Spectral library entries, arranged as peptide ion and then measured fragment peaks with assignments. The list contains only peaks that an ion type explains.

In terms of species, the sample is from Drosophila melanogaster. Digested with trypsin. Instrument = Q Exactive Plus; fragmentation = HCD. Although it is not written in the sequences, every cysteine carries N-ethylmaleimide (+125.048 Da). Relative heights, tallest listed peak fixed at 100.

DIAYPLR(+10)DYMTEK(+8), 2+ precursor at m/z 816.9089
136.08 <20> = Y immonium
137.12 <27> = y1-18
155.13 <47> = y1
201.12 <56> = a2
207.11 <4> = int. AY-28
229.12 <59> = b2
231.10 <3> = int. TE
235.11 <3> = int. AY
266.16 <21> = y2-18
284.17 <23> = y2
300.16 <100> = b3
385.22 <32> = y3
435.22 <3> = a4
463.22 <12> = b4
516.26 <8> = y4
576.79 <7> = y9-18(2+)
585.80 <28> = y9(2+)
667.33 <30> = y10(2+)
679.32 <27> = y5
693.84 <3> = y11-18(2+)
702.85 <37> = y11(2+)
759.39 <47> = y12(2+)
807.90 <30> = p-18(2+)
839.46 <4> = b7
954.49 <28> = b8
1073.54 <4> = y8
1117.56 <13> = b9
1152.58 <18> = y9-18
1170.59 <79> = y9
1220.60 <5> = a10
1248.60 <27> = b10
1315.64 <3> = y10-18
1321.65 <3> = a11
1331.63 <4> = b11-18
1332.64 <5> = b11-18 M+1
1333.66 <18> = y10
1349.64 <27> = b11
1404.70 <17> = y11
1450.69 <5> = a12
1478.69 <32> = b12
Certainty: secure

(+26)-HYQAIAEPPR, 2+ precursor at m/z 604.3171
84.05 <13> = E-18 immonium
86.10 <93> = L/I immonium
101.07 <11> = Q immonium
110.07 <38> = H immonium
136.08 <23> = Y immonium
136.09 <53> = a1
164.08 <81> = b1
175.12 <35> = y1
185.13 <12> = int. AI
299.15 <28> = a2
327.15 <87> = b2
369.23 <100> = y3
455.20 <38> = b3
526.24 <23> = b4
569.30 <30> = y5
595.80 <14> = p-17(2+)
639.33 <19> = b5
682.39 <22> = y6
753.43 <48> = y7
839.41 <38> = b7
881.48 <96> = y8
1044.55 <42> = y9
Certainty: probable

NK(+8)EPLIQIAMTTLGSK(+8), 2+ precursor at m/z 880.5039
137.12 <14> = y1-18
155.13 <2> = y1
211.14 <5> = int. PL
233.15 <3> = b2-18
234.13 <14> = b2-17
242.16 <3> = y2
251.16 <33> = b2
299.18 <6> = y3
362.19 <25> = b3-18
363.18 <7> = b3-17
380.20 <71> = b3
412.26 <3> = y4
452.29 <3> = int. PLIQ
513.31 <3> = y5
565.37 <2> = int. PLIQI
590.34 <5> = b5
614.36 <5> = y6
685.41 <2> = b6-18
690.90 <14> = y13(2+)
703.42 <9> = b6
745.40 <5> = y7
755.42 <4> = y14(2+)
816.44 <14> = y8
823.48 <5> = y15(2+)
831.48 <3> = b7
871.50 <4> = p-18(2+)
871.99 <14> = p-17(2+)
929.52 <11> = y9
944.57 <4> = b8
1015.61 <2> = b9
1040.55 <3> = y10-17
1057.58 <21> = y10
1170.67 <11> = y11
1283.75 <3> = y12
1362.79 <2> = y13-18
1363.79 <2> = y13-18 M+1
1380.80 <100> = y13
1491.84 <2> = y14-18
1509.84 <17> = y14
Certainty: secure

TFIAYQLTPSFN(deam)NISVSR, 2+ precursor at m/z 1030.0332
175.12 <7> = y1
185.13 <5> = int. IA
201.12 <5> = int. IS
221.13 <9> = a2
249.12 <23> = b2
262.15 <6> = y2
292.13 <7> = int. YQ
362.21 <16> = b3
363.17 <5> = int. AYQ
415.23 <6> = b4-18
433.25 <14> = b4
448.25 <9> = y4
476.25 <6> = int. IAYQ
578.29 <5> = b5-18
596.31 <5> = b5
675.37 <5> = y6
706.35 <6> = b6-18
724.37 <7> = b6
819.43 <4> = b7-18
837.45 <6> = b7
938.50 <7> = b8
1024.51 <7> = y9
1121.56 <100> = y10
1205.59 <7> = y11-17
1206.59 <8> = y11-17 M+1
1222.61 <48> = y11
1335.70 <30> = y12
1446.72 <5> = y13-17
1463.75 <18> = y13
1626.82 <12> = y14
1697.84 <5> = y15
Certainty: probable

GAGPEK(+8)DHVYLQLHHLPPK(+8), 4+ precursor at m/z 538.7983
155.13 <21> = y1
158.09 <19> = a3
186.09 <33> = b3
252.18 <33> = y2
300.19 <19> = y5(2+)
349.23 <100> = y3
400.69 <29> = b8(2+)
492.53 <23> = y16(4+)
506.78 <65> = y17(4+)
507.03 <56> = y17(4+) M+1
564.29 <37> = b15(3+)
601.99 <37> = b16(3+)
627.37 <40> = y10(2+)
656.37 <19> = y16(3+)
675.37 <65> = y17(3+)
800.38 <24> = b8
Certainty: secure